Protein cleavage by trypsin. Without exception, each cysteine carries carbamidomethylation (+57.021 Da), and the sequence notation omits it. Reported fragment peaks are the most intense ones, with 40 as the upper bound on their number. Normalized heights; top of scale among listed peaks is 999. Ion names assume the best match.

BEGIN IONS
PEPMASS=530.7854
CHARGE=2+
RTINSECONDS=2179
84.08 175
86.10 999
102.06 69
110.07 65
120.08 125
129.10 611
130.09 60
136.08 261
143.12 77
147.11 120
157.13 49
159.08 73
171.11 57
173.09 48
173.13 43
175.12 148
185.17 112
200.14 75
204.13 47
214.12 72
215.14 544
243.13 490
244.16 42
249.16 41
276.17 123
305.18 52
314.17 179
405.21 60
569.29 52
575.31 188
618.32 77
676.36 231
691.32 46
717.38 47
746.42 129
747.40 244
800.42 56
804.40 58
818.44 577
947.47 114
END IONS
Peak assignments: 175.12 y1 | 276.17 y2 | 405.21 y3 | 575.31 y5 | 676.36 y6 | 747.40 y7 | 818.44 y8 | 947.47 y9 | 243.13 b2 | 314.17 b3 | 800.42 y8-H2O | 215.14 a2 | 143.12 int. GI-CO | 159.08 int. TG | 171.11 int. GI | 173.09 int. AT | 86.10 imm(L/I) | 102.06 imm(E)
Likeliest peptide: IEAATGIETR
Confidence: 99%
Mods: none; Chemical formula: C44H77N13O17; Calculated monoisotopic mass: 1059.5560 Da; Intensity explained: 64%; Stretches of unproven order: G6-I7